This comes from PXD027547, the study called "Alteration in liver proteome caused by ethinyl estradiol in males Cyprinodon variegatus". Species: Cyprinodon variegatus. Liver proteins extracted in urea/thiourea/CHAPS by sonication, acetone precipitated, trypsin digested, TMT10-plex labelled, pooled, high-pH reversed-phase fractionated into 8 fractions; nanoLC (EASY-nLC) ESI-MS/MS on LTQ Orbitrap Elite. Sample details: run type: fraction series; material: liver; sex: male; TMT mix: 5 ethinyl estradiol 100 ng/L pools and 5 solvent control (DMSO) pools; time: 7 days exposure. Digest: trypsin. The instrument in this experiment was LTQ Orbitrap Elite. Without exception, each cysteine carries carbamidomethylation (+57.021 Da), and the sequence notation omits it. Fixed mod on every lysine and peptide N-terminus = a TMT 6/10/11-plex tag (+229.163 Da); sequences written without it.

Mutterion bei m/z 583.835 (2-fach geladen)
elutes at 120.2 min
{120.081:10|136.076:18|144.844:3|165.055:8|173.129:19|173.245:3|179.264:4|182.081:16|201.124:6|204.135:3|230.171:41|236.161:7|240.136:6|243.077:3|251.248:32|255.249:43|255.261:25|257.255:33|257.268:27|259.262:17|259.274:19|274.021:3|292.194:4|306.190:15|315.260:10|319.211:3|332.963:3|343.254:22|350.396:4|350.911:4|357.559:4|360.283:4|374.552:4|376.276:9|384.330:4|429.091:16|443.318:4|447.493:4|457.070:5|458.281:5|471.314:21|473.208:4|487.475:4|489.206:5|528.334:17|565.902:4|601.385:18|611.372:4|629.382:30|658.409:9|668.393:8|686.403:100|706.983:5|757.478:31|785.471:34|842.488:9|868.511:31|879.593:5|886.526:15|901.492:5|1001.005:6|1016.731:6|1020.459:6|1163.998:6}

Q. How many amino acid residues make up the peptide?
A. Residues: 9.

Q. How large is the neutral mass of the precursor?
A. 1165.655 Da [(m/z − 1.00728) × 2].

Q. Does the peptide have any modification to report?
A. None.

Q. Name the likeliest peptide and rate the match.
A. {"LQGTGVTVY": 0.99}

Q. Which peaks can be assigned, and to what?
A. 686.403: b5; 230.171: cleaved tag; 785.471: b6; 757.478: a6; 868.511: b7-H2O; 629.382: b4; 343.254: b1; 471.314: b2; 601.385: a4; 136.076: imm(Y); 528.334: b3; 182.081: y1; 886.526: b7; 315.260: a1; 658.409: a5; 668.393: b5-H2O; 611.372: b4-H2O; 443.318: a2

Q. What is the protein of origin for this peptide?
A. Si:ch211-107o10.3 (A0A3Q2EAF4), residues 151 to 159; number of other genes with the same peptide: 1.

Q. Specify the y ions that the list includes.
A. y1.

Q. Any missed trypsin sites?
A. Count: 0.